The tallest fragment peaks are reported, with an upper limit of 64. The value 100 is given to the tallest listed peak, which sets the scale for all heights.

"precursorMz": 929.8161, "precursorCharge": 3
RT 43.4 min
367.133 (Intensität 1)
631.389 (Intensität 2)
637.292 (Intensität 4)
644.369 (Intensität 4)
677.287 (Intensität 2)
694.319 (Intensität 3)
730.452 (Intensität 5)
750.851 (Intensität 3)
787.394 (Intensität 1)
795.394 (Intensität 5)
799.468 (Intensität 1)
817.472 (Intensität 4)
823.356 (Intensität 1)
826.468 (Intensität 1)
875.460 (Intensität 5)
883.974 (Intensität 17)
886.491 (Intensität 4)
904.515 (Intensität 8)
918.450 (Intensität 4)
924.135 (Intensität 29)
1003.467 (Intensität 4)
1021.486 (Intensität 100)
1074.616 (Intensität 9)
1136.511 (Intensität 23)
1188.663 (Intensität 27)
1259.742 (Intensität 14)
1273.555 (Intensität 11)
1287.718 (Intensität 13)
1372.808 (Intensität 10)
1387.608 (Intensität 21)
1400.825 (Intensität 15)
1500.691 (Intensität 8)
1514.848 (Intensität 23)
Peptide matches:
#1 RIITFVSSIGNVINHDPETNEYLR: 0.90
Monoisotopic mass: 2786.4351 Da
Mass error: -3.1 ppm
Share of listed intensity explained: 93%
Cleavages seen: 11 of 23
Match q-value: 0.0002
From protein: Alpha-1,4 glucan phosphorylase (PPAR00522_LOCUS10682, A0A7S0V133)
Residues: 665-688
Neutral mass: 2786.426 Da
Peak labels:
| m/z | ion |
|---|---|
| 367.133 | internal-NHD |
| 631.389 | b5 |
| 637.292 | y10^2 |
| 644.369 | b12^2 |
| 694.319 | y11^2 |
| 730.452 | b6 |
| 750.851 | y12^2 |
| 795.394 | y6 |
| 799.468 | b7-H2O |
| 826.468 | b15^2 |
| 875.460 | b16-NH3^2 |
| 883.974 | b16^2 |
| 904.515 | b8 |
| 924.135 | p-NH3^3 |
| 1003.467 | y8-H2O |
| 1021.486 | y8 |
| 1074.616 | b10 |
| 1136.511 | y9 |
| 1188.663 | b11 |
| 1259.742 | a12 |
| 1273.555 | y10 |
| 1287.718 | b12 |
| 1387.608 | y11 |
| 1400.825 | b13 |
| 1500.691 | y12 |
| 1514.848 | b14 |

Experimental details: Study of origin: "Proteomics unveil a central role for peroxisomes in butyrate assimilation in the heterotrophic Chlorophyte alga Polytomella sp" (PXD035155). Sample origin: Polytomella sp. SAG 198.80. Sample conditions: strain: SAG 198.80; material: cells; medium: HAP medium with acetate (1 gC/L); time: exponential growth phase. Peptides were generated by digestion with trypsin. Mass spectrometer: Q Exactive HF.